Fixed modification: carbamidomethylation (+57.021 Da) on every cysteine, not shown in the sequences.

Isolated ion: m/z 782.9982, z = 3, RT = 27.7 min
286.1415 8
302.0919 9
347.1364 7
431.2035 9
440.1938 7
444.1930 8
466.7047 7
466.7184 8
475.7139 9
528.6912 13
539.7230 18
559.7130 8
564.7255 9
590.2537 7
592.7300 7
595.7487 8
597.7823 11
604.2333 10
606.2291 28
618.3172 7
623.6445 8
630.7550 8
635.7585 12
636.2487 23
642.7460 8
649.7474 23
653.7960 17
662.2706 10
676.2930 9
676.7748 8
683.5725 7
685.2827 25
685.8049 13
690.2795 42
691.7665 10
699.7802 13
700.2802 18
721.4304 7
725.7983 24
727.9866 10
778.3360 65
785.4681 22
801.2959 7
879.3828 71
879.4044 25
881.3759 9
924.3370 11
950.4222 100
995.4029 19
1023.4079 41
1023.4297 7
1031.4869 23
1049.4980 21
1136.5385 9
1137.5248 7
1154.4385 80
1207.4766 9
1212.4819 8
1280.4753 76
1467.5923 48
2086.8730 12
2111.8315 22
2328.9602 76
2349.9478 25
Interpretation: YVGGHSDCFMGSVATCDDAVAK
P(correct): 0.90
Calculated mass: 2345.9715 Da
Mass error: +0.5 ppm
Cleavages seen: 8 of 21
Source protein: Cystathionine beta-lyase (CCNA_01491, A0A0H3C825)
Species: Caulobacter vibrioides
Observed mass: 2345.973 Da
Stretches of unproven order: Y1-F9, D17-K22
Fragment assignments: y6+ at 618.3172, y7+ at 778.3360, y8+ at 879.3828, y8++ at 440.1938, y9+ at 950.4222, y9++ at 475.7139, y10+ at 1049.4980, y11+ at 1136.5385, b9+ at 1023.4079, b10+ at 1154.4385, b11++ at 606.2291, b12++ at 649.7474, y9-H2O++ at 466.7047, y10-H2O+ at 1031.4869, y13-H2O++ at 653.7960, b12-H2O+ at 1280.4753, b13-H2O++ at 690.2795, b14-H2O++ at 725.7983, b20-H2O+ at 2111.8315, a9+ at 995.4029

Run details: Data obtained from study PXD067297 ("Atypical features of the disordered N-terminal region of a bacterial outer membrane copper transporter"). The sample material stems from Caulobacter vibrioides NA1000. Protease: trypsin. Acquisition instrument: timsTOF Pro.